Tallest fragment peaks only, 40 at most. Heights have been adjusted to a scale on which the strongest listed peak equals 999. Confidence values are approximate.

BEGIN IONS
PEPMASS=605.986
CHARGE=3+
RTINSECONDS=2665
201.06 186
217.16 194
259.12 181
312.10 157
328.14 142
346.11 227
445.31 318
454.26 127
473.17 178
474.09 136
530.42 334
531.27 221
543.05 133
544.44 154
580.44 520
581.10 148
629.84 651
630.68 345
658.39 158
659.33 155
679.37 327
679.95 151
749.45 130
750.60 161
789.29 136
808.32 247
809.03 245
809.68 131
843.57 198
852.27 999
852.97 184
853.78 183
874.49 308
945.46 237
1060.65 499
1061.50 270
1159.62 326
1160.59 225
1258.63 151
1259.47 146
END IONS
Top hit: ISEEVVVDATDKGNIAR (confidence 0.99)
Modified residues: none | Molecular formula: C76H130N22O29 | Calculated mass: 1814.9374 Da | Matched intensity: 60% | Precursor neutral mass: 1814.936 Da | Order not shown by the fragments: T10-D11, G13-R17
Peak annotations: {"530.42": "y5+", "658.39": "y6+", "874.49": "y8+", "945.46": "y9+", "1060.65": "y10+", "1159.62": "y11+", "580.44": "y11++", "1258.63": "y12+", "629.84": "y12++", "679.37": "y13++", "808.32": "y15++", "852.27": "y16++", "201.06": "b2+", "312.10": "b3-H2O+", "473.17": "y4+ or y9++", "1061.50": "y10+ isotope", "1160.59": "y11+ isotope", "1259.47": "y12+ isotope"}

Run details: The specimen is from Arabidopsis thaliana. Recorded for this sample: genotype: DCS6 overexpression (YFP tag); treatment: immunoprecipitation bait DCS6 (YFP tag). The digesting enzyme was trypsin. Spectra from Orbitrap Fusion, fragmentation method HCD. MS2 resolution: low (0.5 m/z tolerance).